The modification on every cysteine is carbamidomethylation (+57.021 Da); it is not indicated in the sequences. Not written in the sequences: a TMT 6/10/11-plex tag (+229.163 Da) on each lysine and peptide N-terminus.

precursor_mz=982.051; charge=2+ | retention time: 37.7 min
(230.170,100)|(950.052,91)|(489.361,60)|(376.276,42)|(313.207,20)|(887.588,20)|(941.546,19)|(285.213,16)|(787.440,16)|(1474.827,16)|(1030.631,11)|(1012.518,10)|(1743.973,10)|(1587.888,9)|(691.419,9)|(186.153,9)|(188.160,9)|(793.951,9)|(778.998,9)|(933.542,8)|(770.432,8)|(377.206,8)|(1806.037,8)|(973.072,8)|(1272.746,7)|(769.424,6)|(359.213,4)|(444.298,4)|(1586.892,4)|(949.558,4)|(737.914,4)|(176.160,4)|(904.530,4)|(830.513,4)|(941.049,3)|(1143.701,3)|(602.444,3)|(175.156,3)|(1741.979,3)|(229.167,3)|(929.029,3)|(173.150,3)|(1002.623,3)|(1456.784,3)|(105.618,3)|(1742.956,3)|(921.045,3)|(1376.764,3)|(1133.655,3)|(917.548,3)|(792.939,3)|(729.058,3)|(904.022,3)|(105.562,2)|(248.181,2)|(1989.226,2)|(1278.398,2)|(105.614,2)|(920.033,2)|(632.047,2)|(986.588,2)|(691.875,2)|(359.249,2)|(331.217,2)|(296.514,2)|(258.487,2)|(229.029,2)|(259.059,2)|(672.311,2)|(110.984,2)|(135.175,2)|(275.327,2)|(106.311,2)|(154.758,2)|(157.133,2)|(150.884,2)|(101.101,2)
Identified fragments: 230.170: whole tag, 359.249: y1-NH3+, 376.276: y1+, 377.206: b1+, 489.361: y2+, 602.444: y3+, 793.951: y12++, 887.588: y5+, 950.052: p-CH4SO++, 1002.623: y6+, 1012.518: b8-CH4SO+, 1376.764: y10+, 1586.892: y12+
Candidate: M(ox)PLSEASDRELLK 0.99
Molecular formula: C79[13C]8H149N19[15N]2O27S; Theoretical neutral mass: 1962.0862 Da; Source protein: Ribosome-releasing factor 2, mitochondrial (Gfm2, Q8R2Q4); Organism: Mus musculus; Measured neutral mass: 1962.087 Da

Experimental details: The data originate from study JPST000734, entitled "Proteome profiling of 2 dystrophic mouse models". This sample is of Mus musculus origin. Experimental condition: strain: C57BL/6 background; material: tibialis anterior muscle; health: mixed: healthy and Duchenne muscular dystrophy models; time: 16 weeks of age; multiplexed genotypes: wild type, mdx, mdx52 (3 mice each); fraction: IEF fraction 63. The proteins had been digested by trypsin. Fragment spectra were generated by HCD and measured on Q Exactive.